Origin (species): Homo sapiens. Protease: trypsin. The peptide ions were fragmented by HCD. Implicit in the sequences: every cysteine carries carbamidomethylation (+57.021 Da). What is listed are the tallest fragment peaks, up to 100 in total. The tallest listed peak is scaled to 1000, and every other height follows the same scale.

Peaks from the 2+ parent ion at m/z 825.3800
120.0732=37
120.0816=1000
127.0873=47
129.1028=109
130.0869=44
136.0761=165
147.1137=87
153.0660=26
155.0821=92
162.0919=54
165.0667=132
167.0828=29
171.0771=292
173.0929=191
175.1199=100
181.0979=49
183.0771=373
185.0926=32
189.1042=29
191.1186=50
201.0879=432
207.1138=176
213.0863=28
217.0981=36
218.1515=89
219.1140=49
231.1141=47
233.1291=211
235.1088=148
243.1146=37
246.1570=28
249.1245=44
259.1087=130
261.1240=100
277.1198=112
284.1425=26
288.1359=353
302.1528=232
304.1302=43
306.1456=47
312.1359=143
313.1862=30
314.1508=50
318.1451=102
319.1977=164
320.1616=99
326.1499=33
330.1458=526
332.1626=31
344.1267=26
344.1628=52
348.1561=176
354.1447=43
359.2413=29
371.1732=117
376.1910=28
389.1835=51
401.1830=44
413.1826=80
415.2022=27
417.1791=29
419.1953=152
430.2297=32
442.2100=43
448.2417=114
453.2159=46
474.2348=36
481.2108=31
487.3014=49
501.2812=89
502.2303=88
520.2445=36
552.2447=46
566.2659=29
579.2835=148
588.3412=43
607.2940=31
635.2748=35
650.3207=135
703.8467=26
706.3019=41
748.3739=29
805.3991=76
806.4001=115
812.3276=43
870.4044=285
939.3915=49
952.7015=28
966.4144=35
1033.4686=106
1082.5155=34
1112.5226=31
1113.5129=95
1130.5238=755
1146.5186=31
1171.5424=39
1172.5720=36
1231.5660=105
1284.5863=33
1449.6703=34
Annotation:
147.1137  y1 +K
218.1515  y2 +A
319.1977  y3 +T
448.2417  y4 +E
579.2835  y5 +M
650.3207  y6 +A
870.4044  y8 +GY
1033.4686  y9 +Y
1130.5238  y10 +P
1231.5660  y11 +T
1449.6703  y13 +FA
201.0879  b2 +[Acetyl]-AS
348.1561  b3 +F
419.1953  b4 +A
520.2445  b5 +T
129.1028  y1-H2O
130.0869  y1-NH3
430.2297  y4-H2O
1112.5226  y10-H2O
1113.5129  y10-NH3
1284.5863  y12-H2O
183.0771  b2-H2O
330.1458  b3-H2O
401.1830  b4-H2O
502.2303  b5-H2O
173.0929  a2
320.1616  a3
191.1186  int(FA-CO)
207.1138  int(SF-CO)
217.0981  int(SF-H2O)
219.1140  int(FA)
233.1291  int(PY-CO)
235.1088  int(SF)
261.1240  int(PY)
288.1359  int(SFA-H2O)
306.1456  int(SFA)
318.1451  int(PYG)
481.2108  int(PYGY)
552.2447  int(PYGYA)
120.0816  immonium F
136.0761  immonium Y
Best candidate: [Acetyl]-ASFATPYGYAMETAK 0.99
Elemental formula: C75H108N16O24S
Theoretical neutral mass: 1648.7443 Da
Cleavages seen: 12 of 14
Protein: Probable bifunctional dTTP/UTP pyrophosphatase/methyltransferase protein (ASMTL, O95671)
Organism: Homo sapiens
Measured neutral mass: 1648.745 Da
Order not shown by the fragments: A1-S2, G8-Y9